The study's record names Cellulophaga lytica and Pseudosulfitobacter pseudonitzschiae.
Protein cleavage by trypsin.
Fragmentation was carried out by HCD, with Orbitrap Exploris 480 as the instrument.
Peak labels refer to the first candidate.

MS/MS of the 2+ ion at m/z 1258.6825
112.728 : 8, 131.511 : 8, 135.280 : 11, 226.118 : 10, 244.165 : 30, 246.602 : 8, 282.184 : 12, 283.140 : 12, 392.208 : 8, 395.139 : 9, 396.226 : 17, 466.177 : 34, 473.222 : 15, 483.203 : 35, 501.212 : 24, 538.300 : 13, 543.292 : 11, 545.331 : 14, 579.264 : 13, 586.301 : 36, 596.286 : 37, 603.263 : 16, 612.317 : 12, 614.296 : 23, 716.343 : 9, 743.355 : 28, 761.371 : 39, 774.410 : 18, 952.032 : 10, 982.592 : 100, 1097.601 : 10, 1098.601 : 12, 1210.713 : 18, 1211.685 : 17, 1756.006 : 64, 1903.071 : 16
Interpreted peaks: 226.118 internal PQ; 244.165 y2; 283.140 internal GGPA; 483.203 b6-H2O; 501.212 b6; 545.331 y5; 586.301 a7; 596.286 b7-H2O; 614.296 b7; 743.355 b8-H2O; 761.371 b8; 952.032 y17^2+; 982.592 y9; 1097.601 y10; 1098.601 y10 isotope; 1210.713 y11; 1756.006 y16; 1903.071 y17
First choice: SMGGPALFPTFSILDPQVITSIPK - good
Modified residues: none; Chemical formula: C117H186N26O33S; Theoretical neutral mass: 2515.3396 Da; Precursor mass error: +4.3 ppm; Bond coverage: 8 of 23; Protein's organism: Cellulophaga lytica; Observed mass: 2515.350 Da; Cleavage: one end was not made by the enzyme